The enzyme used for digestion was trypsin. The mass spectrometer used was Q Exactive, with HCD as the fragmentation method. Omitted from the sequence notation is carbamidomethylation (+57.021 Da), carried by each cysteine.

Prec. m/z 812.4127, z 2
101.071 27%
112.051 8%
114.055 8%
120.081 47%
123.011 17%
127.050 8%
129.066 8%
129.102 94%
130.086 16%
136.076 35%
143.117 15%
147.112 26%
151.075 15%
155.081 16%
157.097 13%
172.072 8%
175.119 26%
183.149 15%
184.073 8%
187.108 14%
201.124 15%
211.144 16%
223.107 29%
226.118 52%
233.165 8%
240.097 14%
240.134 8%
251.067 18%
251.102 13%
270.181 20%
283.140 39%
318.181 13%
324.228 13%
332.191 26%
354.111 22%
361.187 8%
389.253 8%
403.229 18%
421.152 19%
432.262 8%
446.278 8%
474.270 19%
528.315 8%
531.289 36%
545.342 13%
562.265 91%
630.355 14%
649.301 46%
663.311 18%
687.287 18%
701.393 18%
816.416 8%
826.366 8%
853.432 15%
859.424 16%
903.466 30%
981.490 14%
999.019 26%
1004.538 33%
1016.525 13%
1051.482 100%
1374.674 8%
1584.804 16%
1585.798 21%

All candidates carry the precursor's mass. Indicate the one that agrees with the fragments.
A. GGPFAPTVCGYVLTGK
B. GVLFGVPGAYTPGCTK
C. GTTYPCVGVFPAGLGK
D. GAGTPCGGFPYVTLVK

Choose B, GVLFGVPGAYTPGCTK. Looking at matched b and y ions, we get 1 for A, 8 for B, 1 for C and 2 for D.

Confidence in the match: 99%
Annotation: 1051.482 (y10), 129.102 (a2), 562.265 (y5), 226.118 (internal PGA), 120.081 (imm. F), 136.076 (imm. Y), 147.112 (y1), 270.181 (b3), 474.270 (b5), 663.311 (y6), 130.086 (y1-NH3), 318.181 (internal LFG), 157.097 (b2), 446.278 (a5), 826.366 (y7)